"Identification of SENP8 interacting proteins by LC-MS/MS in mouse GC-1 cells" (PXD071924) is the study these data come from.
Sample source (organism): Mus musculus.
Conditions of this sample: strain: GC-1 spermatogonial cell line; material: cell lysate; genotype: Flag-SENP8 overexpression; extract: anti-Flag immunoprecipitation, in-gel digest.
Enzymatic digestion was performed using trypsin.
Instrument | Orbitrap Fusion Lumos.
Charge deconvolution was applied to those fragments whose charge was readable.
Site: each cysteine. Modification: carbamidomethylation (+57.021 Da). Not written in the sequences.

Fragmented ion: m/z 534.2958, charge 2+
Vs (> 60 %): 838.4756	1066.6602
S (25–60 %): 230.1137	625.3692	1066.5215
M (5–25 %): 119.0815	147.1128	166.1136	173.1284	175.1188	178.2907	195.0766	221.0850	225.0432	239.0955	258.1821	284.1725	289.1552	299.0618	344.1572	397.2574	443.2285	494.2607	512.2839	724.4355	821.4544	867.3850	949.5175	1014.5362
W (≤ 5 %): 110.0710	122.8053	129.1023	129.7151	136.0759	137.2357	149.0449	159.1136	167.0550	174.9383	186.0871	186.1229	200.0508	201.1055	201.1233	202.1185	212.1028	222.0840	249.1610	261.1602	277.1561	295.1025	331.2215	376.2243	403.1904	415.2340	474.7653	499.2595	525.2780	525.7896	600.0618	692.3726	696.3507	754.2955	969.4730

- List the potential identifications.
  #1 TQNVLDLHK (0.99)

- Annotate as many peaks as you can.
  110.0710: H immonium
129.1023: y1-H2O
147.1128: y1
202.1185: a2
212.1028: b2-H2O
230.1137: b2
284.1725: y2
344.1572: b3
397.2574: y3
415.2340: a4
443.2285: b4
474.7653: y8-H2O^2
512.2839: y4
525.7896: prec-NH3^2
625.3692: y5
724.4355: y6
821.4544: y7-NH3
838.4756: y7
949.5175: y8-NH3

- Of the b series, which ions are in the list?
  b2, b3 and b4.

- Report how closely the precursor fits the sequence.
  The expected m/z is 534.2958, making the error -0.1 ppm.

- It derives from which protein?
  Shugoshin 2A (Sgo2a, Q7TSY8), residues 664 to 672.

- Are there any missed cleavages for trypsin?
  No missed cleavages.